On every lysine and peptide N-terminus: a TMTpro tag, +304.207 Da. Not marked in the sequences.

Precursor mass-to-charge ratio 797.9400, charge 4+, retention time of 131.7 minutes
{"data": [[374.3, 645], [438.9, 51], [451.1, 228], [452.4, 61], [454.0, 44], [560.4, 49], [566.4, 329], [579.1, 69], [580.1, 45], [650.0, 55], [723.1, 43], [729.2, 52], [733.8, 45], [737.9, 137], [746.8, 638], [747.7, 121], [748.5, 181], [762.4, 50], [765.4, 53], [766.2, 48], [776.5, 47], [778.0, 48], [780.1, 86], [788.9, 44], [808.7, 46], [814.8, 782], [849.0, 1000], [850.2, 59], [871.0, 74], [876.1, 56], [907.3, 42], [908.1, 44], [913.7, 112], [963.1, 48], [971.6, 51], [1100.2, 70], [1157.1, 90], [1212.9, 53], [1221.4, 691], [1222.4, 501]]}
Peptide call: GIYVAVNDQKPFEENEPAQK (secure, 99%)
PTMs: only the fixed ones
Molecular formula: C125[13C]21H229N29[15N]6O43
Calculated monoisotopic mass: 3187.7335 Da
Precursor error: -0.8 ppm
Matched intensity: 54%
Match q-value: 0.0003
Neutral mass: 3187.731 Da
Order not shown by the fragments: G1-V6, N7-Q9, P11-N15
Peak annotations:
374.3 → y4(2+)
451.1 → y1
579.1 → y2
650.0 → y3
729.2 → y4-H2O
737.9 → y10-H2O(2+)
746.8 → y10(2+)
849.0 → b10(2+)
907.3 → b6
963.1 → y11(2+)
1157.1 → b15(2+)
1221.4 → b16(2+)

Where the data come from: The sample was prepared from Bacillus phage SPO1. Conditions of this sample: material: phage-infected cell lysate; extract: soluble protein after heat treatment (PISA); multiplexed conditions: buffer control, 3′3′-cGAMP 200 µM, 3′3′-cGG 200 µM; heat gradient 48–58 °C. Enzyme: trypsin. The instrument in this experiment was Orbitrap Eclipse; ions were fragmented by CID. Expect fragment mass errors of up to 0.5 m/z.